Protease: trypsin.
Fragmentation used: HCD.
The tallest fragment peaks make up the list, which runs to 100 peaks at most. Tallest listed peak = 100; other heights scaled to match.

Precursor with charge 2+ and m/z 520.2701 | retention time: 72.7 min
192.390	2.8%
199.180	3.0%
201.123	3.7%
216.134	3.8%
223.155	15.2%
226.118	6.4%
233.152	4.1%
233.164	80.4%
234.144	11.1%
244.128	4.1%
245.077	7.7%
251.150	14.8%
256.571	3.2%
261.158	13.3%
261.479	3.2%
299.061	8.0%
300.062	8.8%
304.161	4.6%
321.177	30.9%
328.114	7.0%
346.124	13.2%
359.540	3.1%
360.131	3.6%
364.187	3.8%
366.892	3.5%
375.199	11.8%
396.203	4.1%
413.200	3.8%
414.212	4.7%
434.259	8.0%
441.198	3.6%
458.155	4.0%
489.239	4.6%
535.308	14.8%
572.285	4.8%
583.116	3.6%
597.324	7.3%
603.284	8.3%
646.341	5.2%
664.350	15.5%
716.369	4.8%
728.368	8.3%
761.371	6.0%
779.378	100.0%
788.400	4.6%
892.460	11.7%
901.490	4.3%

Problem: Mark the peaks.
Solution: 234.14 y2 | 321.18 y3 | 434.26 y4 | 535.31 y5 | 664.35 y6 | 779.38 y7 | 892.46 y8 | 261.16 b2 | 216.13 y2-H2O | 646.34 y6-H2O | 761.37 y7-H2O | 233.16 a2 | 201.12 int(LS) | 245.08 int(DE) | 328.11 int(DET-H2O) | 346.12 int(DET)

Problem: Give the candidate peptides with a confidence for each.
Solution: FIDETLSSK
Confidence: very strong

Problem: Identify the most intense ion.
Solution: The peak at m/z 779.378 is the ion y7, which here means the last 7 residues (DETLSSK), charge 1+.

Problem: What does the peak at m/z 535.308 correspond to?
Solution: The m/z 535.308 peak is y5, meaning the last 5 residues (TLSSK), charge 1+.

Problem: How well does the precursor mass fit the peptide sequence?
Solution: The theoretical m/z is 520.2689, which gives an error of +2.2 ppm.

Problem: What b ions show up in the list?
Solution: b2.